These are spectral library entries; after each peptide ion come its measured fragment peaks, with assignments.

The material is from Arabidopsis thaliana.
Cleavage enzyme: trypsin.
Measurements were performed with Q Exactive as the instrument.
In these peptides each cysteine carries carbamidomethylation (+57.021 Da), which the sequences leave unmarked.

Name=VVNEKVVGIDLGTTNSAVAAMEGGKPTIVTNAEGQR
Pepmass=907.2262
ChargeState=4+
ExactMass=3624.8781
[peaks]
(527.302 3) "b10(2+)",
(570.328 4) "b5",
(669.392 9) "b6",
(674.320 4) "y6",
(704.393 3) "b14-H2O(2+)",
(714.381 6) "y14(2+)",
(768.461 11) "b7",
(775.369 12) "y7",
(778.906 5) "y15(2+)",
(813.935 4) "b16(2+)",
(825.482 7) "b8",
(844.426 12) "y16(2+)",
(855.457 7),
(874.437 13) "y8",
(879.942 21) "y17(2+)",
(915.461 39) "y18(2+)",
(938.568 14) "b9",
(964.994 34) "y19(2+)",
(1000.514 24) "y20(2+)",
(1044.031 27) "y21(2+)",
(1053.591 23) "b10",
(1088.570 4) "y10",
(1092.544 9) "y22-NH3(2+)",
(1101.052 35) "y22(2+)",
(1143.066 8) "y23-NH3(2+)",
(1151.578 25) "y23(2+)",
(1166.663 10),
(1185.621 100) "y11",
(1202.104 12) "y24(2+)",
(1212.593 5),
(1222.108 16) "y25-NH3(2+)",
(1223.703 4) "b12",
(1230.607 32) "y25(2+)",
(1344.662 8) "y27(2+)",
(1370.729 6) "y13",
(1427.758 21) "y14",
(1556.804 14) "y15",
(1687.849 13) "y16",
(1758.878 11) "y17",
(1829.911 12) "y18"
Estimated confidence: 0.99